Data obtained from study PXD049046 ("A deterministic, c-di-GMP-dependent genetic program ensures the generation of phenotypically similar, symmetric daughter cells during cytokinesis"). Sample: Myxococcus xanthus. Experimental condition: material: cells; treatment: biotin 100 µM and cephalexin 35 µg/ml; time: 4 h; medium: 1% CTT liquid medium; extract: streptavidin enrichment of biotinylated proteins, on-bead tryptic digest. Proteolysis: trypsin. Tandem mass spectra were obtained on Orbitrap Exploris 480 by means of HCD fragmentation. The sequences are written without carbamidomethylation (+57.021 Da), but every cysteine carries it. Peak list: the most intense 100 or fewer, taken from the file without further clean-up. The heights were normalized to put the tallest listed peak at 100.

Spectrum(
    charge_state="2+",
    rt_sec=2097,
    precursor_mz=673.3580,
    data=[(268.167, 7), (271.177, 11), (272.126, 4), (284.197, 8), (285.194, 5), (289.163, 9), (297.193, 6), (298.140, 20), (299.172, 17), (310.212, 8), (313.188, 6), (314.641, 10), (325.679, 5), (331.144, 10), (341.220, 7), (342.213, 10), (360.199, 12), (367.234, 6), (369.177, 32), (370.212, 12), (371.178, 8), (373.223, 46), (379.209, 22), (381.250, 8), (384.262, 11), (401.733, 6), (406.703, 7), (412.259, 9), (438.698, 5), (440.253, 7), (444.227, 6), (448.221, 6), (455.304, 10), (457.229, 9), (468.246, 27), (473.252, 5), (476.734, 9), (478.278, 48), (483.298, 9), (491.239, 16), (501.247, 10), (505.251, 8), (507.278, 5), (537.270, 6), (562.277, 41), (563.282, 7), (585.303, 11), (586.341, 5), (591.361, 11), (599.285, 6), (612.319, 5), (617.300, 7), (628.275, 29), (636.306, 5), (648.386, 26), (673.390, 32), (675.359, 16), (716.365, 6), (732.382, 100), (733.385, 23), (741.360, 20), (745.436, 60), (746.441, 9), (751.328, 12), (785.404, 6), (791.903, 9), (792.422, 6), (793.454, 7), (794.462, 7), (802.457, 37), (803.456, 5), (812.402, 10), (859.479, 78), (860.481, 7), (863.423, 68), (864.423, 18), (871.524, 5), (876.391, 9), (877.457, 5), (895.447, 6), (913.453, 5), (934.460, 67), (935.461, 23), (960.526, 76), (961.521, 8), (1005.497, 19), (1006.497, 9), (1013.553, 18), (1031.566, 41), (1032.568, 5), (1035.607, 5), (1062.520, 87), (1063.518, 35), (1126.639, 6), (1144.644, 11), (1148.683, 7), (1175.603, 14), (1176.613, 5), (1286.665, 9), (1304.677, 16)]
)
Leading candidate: GIIGAAMGIAMAGGR - 99%
PTMs: none
Molecular formula: C56H100N18O16S2
Calculated mass: 1344.7006 Da
Precursor error: +0.6 ppm
Share of listed intensity explained: 37%
Bond coverage: 11 of 14
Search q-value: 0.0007
Measured neutral mass: 1344.701 Da
Annotated peaks: y3 at 289.163, y4 at 360.199, y5 at 491.239, y6 at 562.277, y7 at 675.359, y8 at 732.382, y9 at 863.423, y10 at 934.460, y11 at 1005.497, y12 at 1062.520, y13 at 1175.603, b3 at 284.197, b4 at 341.220, b5 at 412.259, b6 at 483.298, a5 at 384.262, int IGAA at 313.188, int GAAM at 331.144, y6 isotope at 563.282, y8 isotope at 733.385, y9 isotope at 864.423, y10 isotope at 935.461, y11 isotope at 1006.497, y12 isotope at 1063.518, y13 isotope at 1176.613